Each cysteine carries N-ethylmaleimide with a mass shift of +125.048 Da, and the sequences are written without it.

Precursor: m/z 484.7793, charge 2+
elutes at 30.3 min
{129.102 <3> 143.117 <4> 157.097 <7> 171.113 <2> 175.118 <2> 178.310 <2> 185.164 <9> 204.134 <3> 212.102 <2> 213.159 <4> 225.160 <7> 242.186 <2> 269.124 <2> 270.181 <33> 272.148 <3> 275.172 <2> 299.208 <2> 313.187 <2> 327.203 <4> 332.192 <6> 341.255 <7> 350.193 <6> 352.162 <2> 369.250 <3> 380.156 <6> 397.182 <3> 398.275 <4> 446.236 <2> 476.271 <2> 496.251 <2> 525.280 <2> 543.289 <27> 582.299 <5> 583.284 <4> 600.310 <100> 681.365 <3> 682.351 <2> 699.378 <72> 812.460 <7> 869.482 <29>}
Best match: VGIVGPNGAGK
Match probability: 0.99
Also possible: none in contention
Molecular formula: C42H73N13O13
Theoretical neutral mass: 967.5451 Da
Intensity explained: 90%
Backbone bonds with an ion: 9 of 10
Neutral mass: 967.544 Da
Peak annotations:
| m/z | ion |
|---|---|
| 129.102 | a2+ |
| 143.117 | internal-GI-CO |
| 157.097 | b2+ |
| 171.113 | internal-GI |
| 185.164 | internal-IV-CO |
| 204.134 | y2+ |
| 212.102 | internal-PN |
| 213.159 | internal-IV |
| 242.186 | a3+ |
| 269.124 | internal-GPN |
| 270.181 | b3+ |
| 272.148 | y6++ |
| 275.172 | y3+ |
| 327.203 | internal-GIVG |
| 332.192 | y4+ |
| 341.255 | a4+ |
| 350.193 | y8++ |
| 369.250 | b4+ |
| 397.182 | internal-PNGAG |
| 446.236 | y5+ |
| 476.271 | prec-NH3++ |
| 543.289 | y6+ |
| 583.284 | y7-NH3+ |
| 600.310 | y7+ |
| 682.351 | y8-NH3+ |
| 699.378 | y8+ |
| 812.460 | y9+ |
| 869.482 | y10+ |

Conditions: The study's record names Yarrowia lipolytica and Rhodotorula toruloides. Sample conditions: strain: IFO0880; material: cells; method: label-free data-dependent acquisition, Orbitrap Fusion Lumos. Protein digestion was performed with trypsin. Precursors were fragmented using HCD.